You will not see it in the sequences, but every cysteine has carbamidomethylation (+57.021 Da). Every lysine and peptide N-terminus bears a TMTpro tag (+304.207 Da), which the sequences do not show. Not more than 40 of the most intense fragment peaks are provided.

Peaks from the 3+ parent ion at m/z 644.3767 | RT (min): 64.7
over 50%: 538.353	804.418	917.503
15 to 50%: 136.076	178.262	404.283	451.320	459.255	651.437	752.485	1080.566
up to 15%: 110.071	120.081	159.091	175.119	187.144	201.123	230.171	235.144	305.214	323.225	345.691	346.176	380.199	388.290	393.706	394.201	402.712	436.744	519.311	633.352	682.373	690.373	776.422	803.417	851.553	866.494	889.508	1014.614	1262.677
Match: VDNGNIYVTLSK, 0.99
Modified residues: only the fixed ones
Elemental formula: C74[13C]14H145N17[15N]4O26
Theoretical neutral mass: 1930.1021 Da
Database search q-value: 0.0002
Protein: Rieske domain-containing protein (Rfesd, Q8K2P6)
Location: 124-135
Organism: Mus musculus
Residues whose order the peaks leave open: none
Explained peaks: [(804.42, "b5"), (538.35, "y2"), (917.50, "b6"), (136.08, "imm(Y)"), (451.32, "y1"), (752.49, "y4"), (651.44, "y3"), (1080.57, "b7"), (404.28, "b1"), (690.37, "b4"), (851.55, "y5"), (889.51, "a6"), (519.31, "b2"), (633.35, "b3"), (305.21, "whole tag"), (201.12, "int. VT"), (1014.61, "y6"), (776.42, "a5"), (1262.68, "b9-H2O")]

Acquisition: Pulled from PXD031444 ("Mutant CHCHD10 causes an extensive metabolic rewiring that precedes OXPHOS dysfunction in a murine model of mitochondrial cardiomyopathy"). Sample: Mus musculus. Sample conditions: material: heart. The proteins were cleaved with trypsin. The instrument was Orbitrap Fusion Lumos, and the fragmentation method was HCD.